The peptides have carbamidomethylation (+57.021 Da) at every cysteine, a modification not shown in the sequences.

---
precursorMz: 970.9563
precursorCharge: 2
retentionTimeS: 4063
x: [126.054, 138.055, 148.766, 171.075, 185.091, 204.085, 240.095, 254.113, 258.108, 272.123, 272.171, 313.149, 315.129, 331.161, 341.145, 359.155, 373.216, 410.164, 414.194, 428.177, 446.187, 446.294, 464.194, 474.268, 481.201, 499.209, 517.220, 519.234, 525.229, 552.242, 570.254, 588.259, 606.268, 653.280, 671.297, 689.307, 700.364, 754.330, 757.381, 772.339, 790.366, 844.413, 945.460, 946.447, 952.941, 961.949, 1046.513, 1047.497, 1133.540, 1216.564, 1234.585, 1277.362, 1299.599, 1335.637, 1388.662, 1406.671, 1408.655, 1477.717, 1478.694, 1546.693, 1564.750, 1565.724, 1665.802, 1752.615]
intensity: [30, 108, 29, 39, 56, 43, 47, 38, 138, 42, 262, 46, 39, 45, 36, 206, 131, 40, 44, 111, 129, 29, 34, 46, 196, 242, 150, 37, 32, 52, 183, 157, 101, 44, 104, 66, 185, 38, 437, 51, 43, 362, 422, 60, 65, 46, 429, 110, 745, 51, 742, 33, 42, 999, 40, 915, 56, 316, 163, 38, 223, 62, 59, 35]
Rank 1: SSTTSAATTSTTSGPETTPR
Confidence: firm, 99%
Modified residues: none
Elemental formula: C76H129N23O36
Mass error: +0.5 ppm
Explained intensity: 76%
Protein: Mucin-5AC (MUC5AC, P98088)
Order not shown by the fragments: S1-T3, P15-E16, P19-R20
Ions assigned:
272.171  y2
373.216  y3
474.268  y4
700.364  y6
757.381  y7
844.413  y8
945.460  y9
1046.513  y10
1133.540  y11
1234.585  y12
1335.637  y13
1406.671  y14
1477.717  y15
1564.750  y16
1665.802  y17
464.194  b5
606.268  b7
1216.564  y12-H2O
1388.662  y14-H2O
258.108  b3-H2O
359.155  b4-H2O
446.187  b5-H2O
517.220  b6-H2O
588.259  b7-H2O
689.307  b8-H2O
790.366  b9-H2O
961.949  p-H2O²⁺
331.161  internal-TSAA

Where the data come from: Sample source (organism): Homo sapiens. Conditions of this sample: fraction: 02. Peptides were produced with trypsin as the protease. For these spectra the fragmentation method was HCD.